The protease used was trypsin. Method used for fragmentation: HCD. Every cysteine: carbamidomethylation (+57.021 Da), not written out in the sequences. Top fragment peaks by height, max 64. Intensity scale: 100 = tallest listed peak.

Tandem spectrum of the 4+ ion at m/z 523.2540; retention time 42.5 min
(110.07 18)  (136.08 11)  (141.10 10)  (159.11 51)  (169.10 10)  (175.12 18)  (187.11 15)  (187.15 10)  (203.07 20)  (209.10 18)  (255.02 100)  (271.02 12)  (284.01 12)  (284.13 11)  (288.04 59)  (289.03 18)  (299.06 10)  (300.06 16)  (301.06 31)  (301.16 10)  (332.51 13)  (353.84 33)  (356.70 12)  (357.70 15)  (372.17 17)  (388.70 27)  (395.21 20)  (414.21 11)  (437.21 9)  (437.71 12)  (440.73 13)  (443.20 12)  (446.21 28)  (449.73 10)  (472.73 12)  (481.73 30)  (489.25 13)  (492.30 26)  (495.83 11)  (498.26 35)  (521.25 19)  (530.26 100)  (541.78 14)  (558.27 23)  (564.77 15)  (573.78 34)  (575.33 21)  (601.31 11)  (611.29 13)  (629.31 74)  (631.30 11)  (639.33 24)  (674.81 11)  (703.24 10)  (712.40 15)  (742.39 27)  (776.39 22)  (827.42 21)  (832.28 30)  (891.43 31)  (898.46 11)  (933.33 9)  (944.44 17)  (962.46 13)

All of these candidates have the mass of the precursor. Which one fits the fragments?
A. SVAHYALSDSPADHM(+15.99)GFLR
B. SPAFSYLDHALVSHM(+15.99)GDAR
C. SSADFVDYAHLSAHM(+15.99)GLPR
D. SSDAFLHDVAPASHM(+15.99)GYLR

Option A. Compare the matched b and y ions: 20 for A, 2 for B, 1 for C and 1 for D.

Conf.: secure
Explained peaks: 175.12 y1, 492.30 y4, 639.33 y5, 776.39 y6, 388.70 y6(2+), 891.43 y7, 446.21 y7(2+), 962.46 y8, 481.73 y8(2+), 530.26 y9(2+), 353.84 y9(3+), 573.78 y10(2+), 674.81 y12(2+), 187.11 b2, 395.21 b4, 558.27 b5, 629.31 b6, 742.39 b7, 472.73 b9(2+), 564.77 b11(2+), 575.33 y5-64, 712.40 y6-64, 356.70 y6-64(2+), 827.42 y7-64, 414.21 y7-64(2+), 437.21 y7-18(2+), 898.46 y8-64, 449.73 y8-64(2+), 498.26 y9-64(2+), 521.25 y9-18(2+), 541.78 y10-64(2+), 169.10 b2-18, 611.29 b6-18, 159.11 a2, 601.31 a6, 203.07 int SD, 209.10 int AH, 284.13 int PAD, 372.17 int AHY, 110.07 immonium H, 136.08 immonium Y